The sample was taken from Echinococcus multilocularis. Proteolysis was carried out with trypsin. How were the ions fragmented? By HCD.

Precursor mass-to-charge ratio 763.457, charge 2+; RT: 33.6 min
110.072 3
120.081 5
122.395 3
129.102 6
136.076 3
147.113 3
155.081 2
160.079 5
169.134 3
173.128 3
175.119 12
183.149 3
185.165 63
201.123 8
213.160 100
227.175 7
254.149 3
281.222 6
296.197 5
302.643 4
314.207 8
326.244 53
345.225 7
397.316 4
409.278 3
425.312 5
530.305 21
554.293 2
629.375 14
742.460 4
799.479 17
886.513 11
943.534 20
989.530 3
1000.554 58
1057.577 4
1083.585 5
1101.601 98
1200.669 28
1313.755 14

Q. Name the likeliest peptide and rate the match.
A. VILVTGGSGLVGQGIR
Confidence: almost certain

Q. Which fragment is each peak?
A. 173.128 [int(VT-CO)], 175.119 [y1], 185.165 [a2], 201.123 [int(VT)], 213.160 [b2], 227.175 [int(IL)], 296.197 [int(LVT-H2O)], 314.207 [int(LVT)], 326.244 [b3], 345.225 [y3], 397.316 [a4], 425.312 [b4], 530.305 [y5], 629.375 [y6], 742.460 [y7], 799.479 [y8], 886.513 [y9], 943.534 [y10], 1000.554 [y11], 1083.585 [y12-H2O], 1101.601 [y12], 1200.669 [y13], 1313.755 [y14]

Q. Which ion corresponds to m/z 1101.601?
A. m/z 1101.601 is assigned as y12, that is, the last 12 residues (TGGSGLVGQGIR), charge 1+.

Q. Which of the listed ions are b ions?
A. b2, b3 and b4.

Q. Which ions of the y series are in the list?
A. y1, y3, y5, y6, y7, y8, y9, y10, y11, y12, y13 and y14.

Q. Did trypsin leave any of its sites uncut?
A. Zero.